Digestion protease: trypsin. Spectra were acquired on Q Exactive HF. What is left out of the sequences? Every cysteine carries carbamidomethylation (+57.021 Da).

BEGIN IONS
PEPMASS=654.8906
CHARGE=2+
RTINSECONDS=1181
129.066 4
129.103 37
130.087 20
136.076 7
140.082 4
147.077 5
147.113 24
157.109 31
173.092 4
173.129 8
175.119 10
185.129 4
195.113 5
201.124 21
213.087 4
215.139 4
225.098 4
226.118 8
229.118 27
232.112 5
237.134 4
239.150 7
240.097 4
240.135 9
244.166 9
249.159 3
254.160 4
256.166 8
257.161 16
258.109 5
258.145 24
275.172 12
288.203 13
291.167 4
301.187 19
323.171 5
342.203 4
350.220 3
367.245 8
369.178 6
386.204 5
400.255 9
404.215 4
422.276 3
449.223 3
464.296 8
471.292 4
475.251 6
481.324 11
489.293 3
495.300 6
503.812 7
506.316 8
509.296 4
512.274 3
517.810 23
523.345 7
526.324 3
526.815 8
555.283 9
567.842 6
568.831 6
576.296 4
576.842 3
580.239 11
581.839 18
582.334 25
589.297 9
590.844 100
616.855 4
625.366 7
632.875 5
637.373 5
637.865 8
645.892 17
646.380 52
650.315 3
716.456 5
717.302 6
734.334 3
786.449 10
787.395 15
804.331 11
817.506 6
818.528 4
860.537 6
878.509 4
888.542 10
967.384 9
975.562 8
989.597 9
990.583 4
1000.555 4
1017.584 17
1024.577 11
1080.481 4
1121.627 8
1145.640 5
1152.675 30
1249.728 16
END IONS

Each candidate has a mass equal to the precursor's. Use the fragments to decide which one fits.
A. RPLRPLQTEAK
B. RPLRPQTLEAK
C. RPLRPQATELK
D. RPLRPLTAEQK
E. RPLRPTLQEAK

D: RPLRPLTAEQK. The matched b and y ions number 9 for A, 8 for B, 8 for C, 12 for D and 9 for E.

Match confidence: very strong, 99%
Fragment matches: {"y1 +K": 147.113, "y2 +Q": 275.172, "y3 +E": 404.215, "y4 +A": 475.251, "y5 +T": 576.296, "y10": 1152.675, "y10^2": 576.842, "b2 +RP": 254.160, "b3 +L": 367.245, "b4 +R": 523.345, "b9^2": 517.810, "b10^2 +Q": 581.839, "y1-18": 129.103, "y1-17": 130.087, "y2-18": 257.161, "y2-17": 258.145, "y3-18": 386.204, "y10-18^2": 567.842, "b2-17": 237.134, "b3-17": 350.220, "b4-17": 506.316, "b6-17": 716.456, "b7-17": 817.506, "b8-17": 888.542, "b9-17": 1017.584, "b9-17^2": 509.296, "b10-17": 1145.640, "precursor-18^2": 645.892, "precursor-17^2": 646.380, "int PLRP": 464.296, "int PLTAE": 512.274}